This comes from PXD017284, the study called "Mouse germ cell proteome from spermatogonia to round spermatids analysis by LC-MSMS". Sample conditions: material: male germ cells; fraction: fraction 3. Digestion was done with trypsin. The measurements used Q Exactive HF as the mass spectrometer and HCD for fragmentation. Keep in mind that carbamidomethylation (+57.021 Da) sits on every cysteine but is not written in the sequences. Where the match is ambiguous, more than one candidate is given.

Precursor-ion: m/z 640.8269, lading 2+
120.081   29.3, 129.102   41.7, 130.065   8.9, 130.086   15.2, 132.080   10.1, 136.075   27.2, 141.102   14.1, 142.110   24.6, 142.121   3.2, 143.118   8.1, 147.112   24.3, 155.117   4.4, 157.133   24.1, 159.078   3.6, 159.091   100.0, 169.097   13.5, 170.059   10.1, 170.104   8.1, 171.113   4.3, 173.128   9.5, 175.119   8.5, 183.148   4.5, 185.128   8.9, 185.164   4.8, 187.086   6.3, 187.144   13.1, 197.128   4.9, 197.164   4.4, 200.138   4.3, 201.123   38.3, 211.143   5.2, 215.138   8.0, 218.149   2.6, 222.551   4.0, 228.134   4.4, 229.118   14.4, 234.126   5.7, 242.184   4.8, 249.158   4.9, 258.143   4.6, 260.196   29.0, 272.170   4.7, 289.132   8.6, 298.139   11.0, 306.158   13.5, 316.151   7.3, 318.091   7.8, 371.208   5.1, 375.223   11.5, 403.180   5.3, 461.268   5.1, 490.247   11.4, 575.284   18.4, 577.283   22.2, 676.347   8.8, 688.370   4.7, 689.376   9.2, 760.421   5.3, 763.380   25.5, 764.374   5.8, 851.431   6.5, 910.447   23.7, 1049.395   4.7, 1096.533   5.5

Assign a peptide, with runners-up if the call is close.
ALWFSVSN[Deamidated]DLK (0.99)

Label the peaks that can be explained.
147.11 (y1), 260.20 (y2), 375.22 (y3), 490.25 (y4), 577.28 (y5), 676.35 (y6), 763.38 (y7), 910.45 (y8), 1096.53 (y9), 185.13 (b2), 371.21 (b3), 129.10 (y1-H2O), 130.09 (y1-NH3), 242.18 (y2-H2O), 157.13 (a2), 201.12 (int DL-CO), 229.12 (int DL), 318.09 (int SN[Deamidated]D), 120.08 (F immonium), 159.09 (W immonium)